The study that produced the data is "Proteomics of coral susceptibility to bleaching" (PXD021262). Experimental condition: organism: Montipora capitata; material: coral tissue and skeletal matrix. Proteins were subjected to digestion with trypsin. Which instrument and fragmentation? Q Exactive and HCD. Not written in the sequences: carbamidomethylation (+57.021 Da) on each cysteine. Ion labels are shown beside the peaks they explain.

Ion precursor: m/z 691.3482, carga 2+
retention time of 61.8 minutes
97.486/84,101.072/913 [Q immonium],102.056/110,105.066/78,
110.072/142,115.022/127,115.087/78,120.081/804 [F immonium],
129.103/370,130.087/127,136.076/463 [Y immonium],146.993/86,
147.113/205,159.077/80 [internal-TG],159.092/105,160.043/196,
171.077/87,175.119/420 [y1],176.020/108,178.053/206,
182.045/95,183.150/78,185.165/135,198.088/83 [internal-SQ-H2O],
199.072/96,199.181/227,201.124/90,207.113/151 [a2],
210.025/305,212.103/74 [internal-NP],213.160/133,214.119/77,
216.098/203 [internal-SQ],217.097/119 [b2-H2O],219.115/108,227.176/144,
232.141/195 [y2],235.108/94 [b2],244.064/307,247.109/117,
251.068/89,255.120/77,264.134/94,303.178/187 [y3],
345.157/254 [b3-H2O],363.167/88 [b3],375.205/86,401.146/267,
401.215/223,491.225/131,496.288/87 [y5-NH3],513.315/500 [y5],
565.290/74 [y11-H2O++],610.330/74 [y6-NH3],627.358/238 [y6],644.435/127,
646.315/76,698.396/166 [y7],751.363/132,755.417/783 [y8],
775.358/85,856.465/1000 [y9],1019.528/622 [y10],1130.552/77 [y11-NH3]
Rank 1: FSQYTGANPLAGR
Confidence: secure, 99%
Modifications: none; Elemental formula: C61H92N18O19; Monoisotopic mass: 1380.6786 Da; Intensity explained: 59%; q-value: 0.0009; Observed mass: 1380.682 Da; Order not fixed by the main ion series: F1-S2, P9-L10